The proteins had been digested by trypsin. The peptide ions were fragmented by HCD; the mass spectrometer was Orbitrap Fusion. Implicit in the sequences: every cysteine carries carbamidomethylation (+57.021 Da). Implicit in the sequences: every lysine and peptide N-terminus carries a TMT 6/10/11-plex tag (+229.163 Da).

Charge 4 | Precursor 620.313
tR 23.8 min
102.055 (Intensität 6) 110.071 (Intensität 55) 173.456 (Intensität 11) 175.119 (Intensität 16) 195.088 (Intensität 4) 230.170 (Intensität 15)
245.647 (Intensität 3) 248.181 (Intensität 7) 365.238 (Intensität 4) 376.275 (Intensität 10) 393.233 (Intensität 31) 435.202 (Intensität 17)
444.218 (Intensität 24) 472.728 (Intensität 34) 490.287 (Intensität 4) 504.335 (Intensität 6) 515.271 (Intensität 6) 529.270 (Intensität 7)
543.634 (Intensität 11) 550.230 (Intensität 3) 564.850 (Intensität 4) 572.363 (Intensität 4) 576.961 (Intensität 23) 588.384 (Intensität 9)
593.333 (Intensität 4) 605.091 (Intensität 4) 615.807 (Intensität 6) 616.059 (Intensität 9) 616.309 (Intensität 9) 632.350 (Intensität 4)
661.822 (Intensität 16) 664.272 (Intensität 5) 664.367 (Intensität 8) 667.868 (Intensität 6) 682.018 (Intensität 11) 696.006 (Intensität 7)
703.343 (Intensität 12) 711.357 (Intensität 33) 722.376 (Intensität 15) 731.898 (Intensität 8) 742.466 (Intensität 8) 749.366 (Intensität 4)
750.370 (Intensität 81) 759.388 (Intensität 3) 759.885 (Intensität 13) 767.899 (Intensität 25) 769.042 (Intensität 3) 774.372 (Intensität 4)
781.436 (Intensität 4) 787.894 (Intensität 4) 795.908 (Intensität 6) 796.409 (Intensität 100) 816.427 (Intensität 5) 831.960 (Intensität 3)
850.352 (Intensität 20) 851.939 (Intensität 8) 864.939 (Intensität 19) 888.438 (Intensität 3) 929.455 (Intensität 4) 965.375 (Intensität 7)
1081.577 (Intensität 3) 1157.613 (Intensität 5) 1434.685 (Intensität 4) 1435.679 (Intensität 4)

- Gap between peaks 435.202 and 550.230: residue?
  The observed gap, 115.028, agrees with the residue mass of aspartate (D), 115.027.

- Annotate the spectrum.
  E immonium at 102.055, H immonium at 110.071, y_1 at 175.119, int. HG at 195.088, intact tag at 230.170, a_1 at 365.238, b_1 at 393.233, y_3 at 435.202, b_5(2+) at 444.218, b_6(2+) at 472.728, b_2 at 490.287, b_7(2+) at 529.270, b_10(3+) at 543.634, y_4 at 550.230, int. VKD at 572.363, y_12(3+) at 576.961, a_3 at 593.333, p-H2O(4+) at 615.807, p-NH3(4+) at 616.059, p-NH3(4+) 13C at 616.309, y_8(2+) at 661.822, y_5 at 664.272, b_13(3+) at 682.018, y_15(3+) at 696.006, y_9(2+) at 711.357, a_4 at 722.376, b_4 at 750.370, y_10-NH3(2+) at 759.388, y_10(2+) at 767.899, y_11-NH3(2+) at 787.894, y_11(2+) at 796.409, y_6 at 850.352, y_12(2+) at 864.939, y_13(2+) at 929.455, y_7 at 965.375

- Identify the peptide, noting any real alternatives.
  {"YPMEHGIVKDWNDMER": 0.99}

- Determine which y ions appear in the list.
  y1, y3, y4, y5, y6, y7, y8, y9, y10, y11, y12, y13 and y15.

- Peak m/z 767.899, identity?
  m/z 767.899 is labelled y_10(2+), which refers to the last 10 residues (IVKDWNDMER), charge 2+.

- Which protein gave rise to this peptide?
  Alpha-centractin (ACTR1A, P61163), residues 73 to 88.